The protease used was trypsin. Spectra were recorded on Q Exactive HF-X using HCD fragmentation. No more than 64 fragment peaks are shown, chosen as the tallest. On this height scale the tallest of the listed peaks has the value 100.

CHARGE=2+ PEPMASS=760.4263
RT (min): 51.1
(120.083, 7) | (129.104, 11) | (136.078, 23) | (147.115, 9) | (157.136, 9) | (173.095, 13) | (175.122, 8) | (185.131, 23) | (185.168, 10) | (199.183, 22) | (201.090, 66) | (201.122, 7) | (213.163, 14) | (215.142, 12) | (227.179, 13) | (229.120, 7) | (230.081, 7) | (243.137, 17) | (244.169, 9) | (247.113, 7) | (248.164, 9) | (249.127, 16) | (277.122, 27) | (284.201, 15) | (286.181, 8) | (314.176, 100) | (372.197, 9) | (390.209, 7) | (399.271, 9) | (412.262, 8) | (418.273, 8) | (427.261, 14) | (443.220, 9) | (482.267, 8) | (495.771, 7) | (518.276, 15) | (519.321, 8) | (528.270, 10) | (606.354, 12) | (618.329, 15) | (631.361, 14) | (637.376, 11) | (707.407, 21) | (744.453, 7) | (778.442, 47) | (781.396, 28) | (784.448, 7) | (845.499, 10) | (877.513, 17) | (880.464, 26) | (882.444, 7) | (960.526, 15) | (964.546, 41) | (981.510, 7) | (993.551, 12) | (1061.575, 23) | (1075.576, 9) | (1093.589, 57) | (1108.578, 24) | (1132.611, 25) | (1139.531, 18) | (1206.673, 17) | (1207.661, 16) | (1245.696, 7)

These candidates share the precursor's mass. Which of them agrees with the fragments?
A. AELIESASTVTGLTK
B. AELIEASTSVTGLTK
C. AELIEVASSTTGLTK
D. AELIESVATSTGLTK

D = AELIESVATSTGLTK. Totals of matched b and y ions: 11 for A, 10 for B, 11 for C and 14 for D.

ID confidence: almost certain, 99%
Fragment annotation: b3 = 314.176; b2 = 201.090; y11 = 1093.589; y8 = 778.442; y10 = 964.546; internal-LI-CO = 199.183; y7 = 707.407; y9 = 877.513; y12 = 1206.673; internal-EL = 243.137; b4 = 427.261; a2 = 173.095; internal-LI = 227.179; y6 = 606.354; internal-LT = 215.142; y1-H2O = 129.104; y2 = 248.164; y1 = 147.115; y11-H2O = 1075.576; y4 = 418.273; y5 = 519.321; a3 = 286.181
Probably mixed in: IAEVDIVYGEGISR (2+, m/z 760.92): y1 = 175.122; b2 = 185.131; b5 = 528.270; y6 = 618.329; y7 = 781.396; y8 = 880.464; y9 = 993.551; y10 = 1108.578